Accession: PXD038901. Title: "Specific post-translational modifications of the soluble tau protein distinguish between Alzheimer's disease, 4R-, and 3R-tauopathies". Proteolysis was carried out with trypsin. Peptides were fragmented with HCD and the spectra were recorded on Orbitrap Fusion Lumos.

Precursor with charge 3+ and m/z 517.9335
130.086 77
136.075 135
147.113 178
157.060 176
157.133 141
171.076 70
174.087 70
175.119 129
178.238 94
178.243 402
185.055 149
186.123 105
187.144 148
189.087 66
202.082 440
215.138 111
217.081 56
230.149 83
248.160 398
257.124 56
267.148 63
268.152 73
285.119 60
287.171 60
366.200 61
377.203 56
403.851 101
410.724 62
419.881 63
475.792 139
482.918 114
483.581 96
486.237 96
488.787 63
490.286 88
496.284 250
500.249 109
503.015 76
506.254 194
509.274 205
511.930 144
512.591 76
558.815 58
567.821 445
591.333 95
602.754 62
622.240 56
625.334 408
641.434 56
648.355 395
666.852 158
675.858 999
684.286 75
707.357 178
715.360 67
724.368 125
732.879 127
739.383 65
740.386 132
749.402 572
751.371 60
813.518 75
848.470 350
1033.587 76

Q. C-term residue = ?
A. Residue: lysine (K).

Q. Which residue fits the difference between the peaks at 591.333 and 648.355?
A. Difference 57.022, in line with glycine (G) (residue mass 57.021).

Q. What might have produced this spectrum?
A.
* SNTDTGKVTGTLETK	99%

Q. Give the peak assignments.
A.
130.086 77 y1-NH3
136.075 135 n/a
147.113 178 y1
157.060 176 n/a
157.133 141 n/a
171.076 70 n/a
174.087 70 a2
175.119 129 n/a
178.238 94 n/a
178.243 402 n/a
185.055 149 b2-NH3
186.123 105 internal GK
187.144 148 internal TL-CO
189.087 66 internal TD-CO
202.082 440 b2
215.138 111 internal TL
217.081 56 internal TD
230.149 83 y2-H2O
248.160 398 y2
257.124 56 n/a
267.148 63 n/a
268.152 73 n/a
285.119 60 b3-H2O
287.171 60 internal TGK
366.200 61 y7-H2O++
377.203 56 y3
403.851 101 n/a
410.724 62 n/a
419.881 63 n/a
475.792 139 n/a
482.918 114 n/a
483.581 96 n/a
486.237 96 n/a
488.787 63 y9++
490.286 88 y4
496.284 250 n/a
500.249 109 n/a
503.015 76 n/a
506.254 194 n/a
509.274 205 n/a
511.930 144 prec-H2O+++
512.591 76 n/a
558.815 58 y11-H2O++
567.821 445 y11++
591.333 95 y5
602.754 62 n/a
622.240 56 n/a
625.334 408 y12++
641.434 56 n/a
648.355 395 y6
666.852 158 y13-H2O++
675.858 999 y13++
684.286 75 n/a
707.357 178 n/a
715.360 67 n/a
724.368 125 y14-NH3++
732.879 127 y14++
739.383 65 n/a
740.386 132 n/a
749.402 572 y7
751.371 60 n/a
813.518 75 n/a
848.470 350 y8
1033.587 76 y10